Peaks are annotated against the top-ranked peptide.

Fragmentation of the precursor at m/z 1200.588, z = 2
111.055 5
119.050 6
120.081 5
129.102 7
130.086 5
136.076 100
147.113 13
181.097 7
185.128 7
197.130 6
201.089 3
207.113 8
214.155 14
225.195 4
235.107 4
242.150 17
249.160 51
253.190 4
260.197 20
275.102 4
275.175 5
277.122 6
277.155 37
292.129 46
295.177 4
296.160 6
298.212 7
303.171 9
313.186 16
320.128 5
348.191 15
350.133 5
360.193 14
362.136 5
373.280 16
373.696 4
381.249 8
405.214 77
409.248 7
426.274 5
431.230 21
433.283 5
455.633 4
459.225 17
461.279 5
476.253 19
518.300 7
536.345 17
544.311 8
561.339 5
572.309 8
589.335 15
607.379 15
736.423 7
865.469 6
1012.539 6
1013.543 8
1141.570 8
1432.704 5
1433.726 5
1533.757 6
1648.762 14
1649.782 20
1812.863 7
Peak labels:
147.113 → y1
260.197 → y2
373.280 → y3
536.345 → y4
607.379 → y5
736.423 → y6
865.469 → y7
1012.539 → y8
1141.570 → y9
1432.704 → y11
1533.757 → y12
1648.762 → y13
277.155 → b2
405.214 → b3
518.300 → b4
589.335 → b5
129.102 → y1-H2O
130.086 → y1-NH3
572.309 → b5-NH3
249.160 → a2
561.339 → a5
185.128 → internal LA
201.089 → internal EA
207.113 → internal AY-CO
214.155 → internal QL-CO
235.107 → internal AY
242.150 → internal QL
292.129 → internal YQ
313.186 → internal QLA
348.191 → internal LAY
350.133 → internal AYD
461.279 → internal AYIL
476.253 → internal YQLA
120.081 → immonium F
136.076 → immonium Y
1013.543 → y8 iso1
Assignment: LYQLAYDTYQEFEEAYILK, 99%
Formula: C114H162N22O35
Explained intensity: 75%
Bond coverage: 16 of 18
Taxon: Homo sapiens
Observed mass: 2399.161 Da
Residues whose order the peaks leave open: L1-Y2, Y9-Q10

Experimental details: Sampled organism(s): Homo sapiens. Protease for the digest: trypsin. These are HCD spectra.